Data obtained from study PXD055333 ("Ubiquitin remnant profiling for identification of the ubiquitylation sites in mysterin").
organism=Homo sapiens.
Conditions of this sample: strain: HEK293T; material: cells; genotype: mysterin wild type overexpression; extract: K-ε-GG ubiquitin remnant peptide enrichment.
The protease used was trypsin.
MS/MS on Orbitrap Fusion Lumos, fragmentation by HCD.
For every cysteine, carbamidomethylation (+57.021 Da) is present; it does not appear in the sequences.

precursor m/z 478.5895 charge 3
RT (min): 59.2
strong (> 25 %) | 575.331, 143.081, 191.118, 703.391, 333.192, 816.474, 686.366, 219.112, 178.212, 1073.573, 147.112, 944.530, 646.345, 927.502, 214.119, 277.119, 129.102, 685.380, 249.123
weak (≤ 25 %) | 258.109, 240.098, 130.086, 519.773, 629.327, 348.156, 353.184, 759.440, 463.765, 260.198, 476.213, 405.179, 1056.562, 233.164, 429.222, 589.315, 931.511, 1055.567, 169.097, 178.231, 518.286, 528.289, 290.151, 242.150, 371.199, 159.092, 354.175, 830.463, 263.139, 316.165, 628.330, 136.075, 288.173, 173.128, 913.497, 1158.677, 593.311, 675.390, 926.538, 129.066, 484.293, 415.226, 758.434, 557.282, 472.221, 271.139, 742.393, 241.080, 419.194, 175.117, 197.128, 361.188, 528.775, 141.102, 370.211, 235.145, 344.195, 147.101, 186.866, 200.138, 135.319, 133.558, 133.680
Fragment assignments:
y1-H2O 129.102
y1-NH3 130.086
b2 143.081
y1 147.112
W immonium 159.092
int(AF-CO) 191.118
b3 214.119
int(AF) 219.112
int(EQ-H2O) 240.098
int(QL) 242.150
int(FE-CO) 249.123
int(EQ) 258.109
int(FE) 277.119
y3(2+) 288.173
int(AAF) 290.151
y2-NH3 316.165
y2 333.192
int(AFE) 348.156
b4 361.188
int(QLQ) 370.211
int(FEQ) 405.179
int(AAFE) 419.194
int(K(gg)W) 429.222
b5-H2O 472.221
int(AFEQ) 476.213
y7-H2O(2+) 528.289
y7-NH3(2+) 528.775
int(QK(gg)W) 557.282
y3 575.331
y9(2+) 646.345
y4-H2O 685.380
y4-NH3 686.366
y4 703.391
y5 816.474
y6-NH3 927.502
y6 944.530
y7-H2O 1055.567
y7-NH3 1056.562
y7 1073.573
Peptide: AAAFEQLQK(gg)WK
Posterior probability: 99%
Molecular formula: C66H100N18O18
Explained intensity: 71%
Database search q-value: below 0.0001
Neutral mass: 1432.747 Da
Order taken from the database: none